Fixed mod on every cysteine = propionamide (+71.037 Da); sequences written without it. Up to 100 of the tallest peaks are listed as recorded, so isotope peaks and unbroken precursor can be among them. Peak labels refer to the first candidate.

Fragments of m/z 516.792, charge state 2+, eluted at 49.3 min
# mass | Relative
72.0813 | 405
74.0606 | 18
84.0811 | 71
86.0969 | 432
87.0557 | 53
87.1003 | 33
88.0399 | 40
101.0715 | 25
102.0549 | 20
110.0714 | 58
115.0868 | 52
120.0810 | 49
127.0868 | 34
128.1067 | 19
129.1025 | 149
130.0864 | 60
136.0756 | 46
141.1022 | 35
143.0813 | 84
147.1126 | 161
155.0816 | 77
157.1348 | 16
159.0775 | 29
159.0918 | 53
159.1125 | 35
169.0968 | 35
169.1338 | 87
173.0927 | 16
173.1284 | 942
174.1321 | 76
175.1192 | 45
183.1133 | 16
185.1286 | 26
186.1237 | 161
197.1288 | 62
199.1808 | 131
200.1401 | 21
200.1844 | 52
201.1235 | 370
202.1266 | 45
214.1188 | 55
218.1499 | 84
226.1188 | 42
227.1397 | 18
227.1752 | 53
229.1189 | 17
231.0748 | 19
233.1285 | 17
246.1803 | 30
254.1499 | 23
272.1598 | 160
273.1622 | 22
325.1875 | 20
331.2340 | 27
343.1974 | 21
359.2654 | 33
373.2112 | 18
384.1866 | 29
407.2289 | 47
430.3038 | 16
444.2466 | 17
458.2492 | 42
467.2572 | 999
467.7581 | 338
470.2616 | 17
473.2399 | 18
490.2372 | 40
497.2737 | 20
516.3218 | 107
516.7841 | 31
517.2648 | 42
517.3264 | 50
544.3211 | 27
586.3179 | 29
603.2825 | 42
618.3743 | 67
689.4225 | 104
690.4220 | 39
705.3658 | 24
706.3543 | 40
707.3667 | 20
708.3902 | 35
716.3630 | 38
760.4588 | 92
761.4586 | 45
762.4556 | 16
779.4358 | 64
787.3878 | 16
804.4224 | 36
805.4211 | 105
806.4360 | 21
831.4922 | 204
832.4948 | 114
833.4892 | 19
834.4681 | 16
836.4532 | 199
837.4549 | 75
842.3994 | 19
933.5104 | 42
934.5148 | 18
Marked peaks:
147.1126: y1
218.1499: y2
331.2340: y3
708.3902: y6
779.4358: y7
836.4532: y8
933.5104: y9
467.2572: y9++
197.1288: b2
254.1499: b3
325.1875: b4
129.1025: y1-H2O
130.0864: y1-NH3
200.1401: y2-H2O
201.1235: y2-NH3
458.2492: y9-H2O++
169.1338: a2
127.0868: internal PG-CO
155.0816: internal PG
157.1348: internal LA-CO
173.0927: internal AT
185.1286: internal LA
199.1808: internal LL-CO
226.1188: internal PGA
227.1752: internal LL
603.2825: internal PGATM[+31.9898]L
72.0813: imm V
74.0606: imm T
84.0811: imm K-NH3
86.0969: imm L/I
87.1003: imm L/I isotope
202.1266: y2-NH3 isotope
467.7581: y9++ isotope
837.4549: y8 isotope
934.5148: y9 isotope
Peptide call: VPGATM[+31.9898]LLAK
Chance of being right: 0.85
Chemical formula: C45H81N11O14S | Matched intensity: 53% | Protein match: Methylmalonate-semialdehyde/malonate-semialdehyde dehydrogenase [acylating], mitochondrial (ALDH6A1, Q07536) | Protein's organism: Bos taurus | Order taken from the database: T5-L7

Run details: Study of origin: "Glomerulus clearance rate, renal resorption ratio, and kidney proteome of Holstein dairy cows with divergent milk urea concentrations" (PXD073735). Source species: Bos taurus. Experimental condition: strain: German Holstein; material: kidney cortex and medulla; medium: total mixed ration, 15% crude protein. The sample was digested using trypsin. What were the spectra measured on? Q Exactive HF.